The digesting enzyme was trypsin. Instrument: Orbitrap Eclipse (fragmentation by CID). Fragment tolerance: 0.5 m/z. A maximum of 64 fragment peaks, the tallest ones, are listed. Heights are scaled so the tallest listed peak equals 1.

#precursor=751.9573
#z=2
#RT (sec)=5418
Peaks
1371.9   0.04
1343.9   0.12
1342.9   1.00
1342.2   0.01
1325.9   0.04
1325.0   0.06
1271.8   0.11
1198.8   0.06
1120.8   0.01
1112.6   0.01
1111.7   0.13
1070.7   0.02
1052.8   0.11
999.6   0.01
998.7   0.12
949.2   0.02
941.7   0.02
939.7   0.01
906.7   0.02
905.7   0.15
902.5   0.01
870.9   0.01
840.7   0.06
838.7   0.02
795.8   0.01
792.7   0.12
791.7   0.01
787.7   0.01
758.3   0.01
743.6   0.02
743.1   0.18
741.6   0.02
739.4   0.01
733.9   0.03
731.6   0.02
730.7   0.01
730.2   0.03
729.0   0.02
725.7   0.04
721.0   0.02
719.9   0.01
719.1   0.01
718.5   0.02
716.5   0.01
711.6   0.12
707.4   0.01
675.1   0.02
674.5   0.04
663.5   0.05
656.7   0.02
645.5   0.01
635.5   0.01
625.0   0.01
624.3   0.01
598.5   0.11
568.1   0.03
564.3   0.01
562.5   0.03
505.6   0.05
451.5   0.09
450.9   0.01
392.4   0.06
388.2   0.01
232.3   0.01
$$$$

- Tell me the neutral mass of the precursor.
  Evaluating 2 × (m/z − 1.00728) gives 1501.900 Da.

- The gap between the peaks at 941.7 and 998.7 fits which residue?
  gap=57.0; residue=glycine (G); residue mass=57.0

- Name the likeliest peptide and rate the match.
  [+304.2071]-SLGTELFK[+304.2071]
Match probability: 99%

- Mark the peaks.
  {"451.5": "y1", "598.5": "y2", "711.6": "y3", "840.7": "y4", "941.7": "y5", "998.7": "y6", "1111.7": "y7", "392.4": "b1", "505.6": "b2", "562.5": "b3", "663.5": "b4", "792.7": "b5", "905.7": "b6", "1052.8": "b7", "743.1": "precursor-H2O++", "906.7": "b6 isotope", "999.6": "y6 isotope", "1112.6": "y7 isotope"}